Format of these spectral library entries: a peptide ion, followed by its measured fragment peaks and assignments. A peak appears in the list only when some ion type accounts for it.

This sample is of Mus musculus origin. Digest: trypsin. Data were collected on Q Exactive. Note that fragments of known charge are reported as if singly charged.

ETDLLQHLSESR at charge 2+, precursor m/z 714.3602
(110.072; 63) <H immonium>;(175.119; 38) <y1>;(201.124; 8) <internal LS>;(203.104; 5) <a2>;(213.088; 17) <b2-H2O>;(229.117; 7) <internal DL>;(251.152; 16) <internal HL>;(262.151; 93) <y2>;(328.115; 53) <b3-H2O>;(346.124; 63) <b3>
(441.195; 6) <b4-H2O>;(478.224; 41) <y4>;(591.310; 44) <y5>;(728.368; 90) <y6>;(839.406; 11) <y7-NH3>;(856.423; 100) <y7>
Estimated confidence: 99%